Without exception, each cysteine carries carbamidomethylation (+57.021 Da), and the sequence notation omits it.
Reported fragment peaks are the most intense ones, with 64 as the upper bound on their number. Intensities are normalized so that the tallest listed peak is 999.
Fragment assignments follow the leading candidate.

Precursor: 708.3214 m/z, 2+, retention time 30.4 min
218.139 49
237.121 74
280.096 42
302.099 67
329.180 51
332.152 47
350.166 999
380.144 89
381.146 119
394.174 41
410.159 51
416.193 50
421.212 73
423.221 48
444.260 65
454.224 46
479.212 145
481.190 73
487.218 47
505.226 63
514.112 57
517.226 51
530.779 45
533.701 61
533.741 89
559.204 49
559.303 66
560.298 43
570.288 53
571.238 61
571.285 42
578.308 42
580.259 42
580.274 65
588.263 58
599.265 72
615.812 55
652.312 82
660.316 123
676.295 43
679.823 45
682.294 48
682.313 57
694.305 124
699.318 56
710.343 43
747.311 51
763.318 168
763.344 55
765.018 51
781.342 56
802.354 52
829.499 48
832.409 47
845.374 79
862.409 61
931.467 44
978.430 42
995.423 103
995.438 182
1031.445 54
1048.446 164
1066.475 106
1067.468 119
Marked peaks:
237.121 → a(2)
350.166 → y(3)
380.144 → b(3)
421.212 → y(4)
479.212 → b(4)
580.259 → b(5)
676.295 → b(6)-18
694.305 → b(6)
699.318 → parent-18^2+
763.318 → b(7)-18
781.342 → b(7)
862.409 → b(8)-18
995.438 → b(9)
1048.446 → b(10)-18
1066.475 → b(10)
Proposed peptide: TYDVTNSVDAPYA
Assignment confidence: 99%
Monoisotopic mass: 1414.6252 Da | Matched intensity: 45% | Bond coverage: 7 of 12 | Protein match: TonB-dependent receptor (CCNA_03248, A0A0H3CB68) | Protein positions: 499-511 | Precursor neutral mass: 1414.628 Da | Order not shown by the fragments: T1-D3, V8-D9, P11-A13

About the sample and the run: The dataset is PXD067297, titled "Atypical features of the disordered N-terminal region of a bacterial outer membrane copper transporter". The sample was obtained from Caulobacter vibrioides NA1000. Conditions of this sample: strain: NA1000; medium: PYE. The digest was prepared with trypsin. Spectra from timsTOF Pro.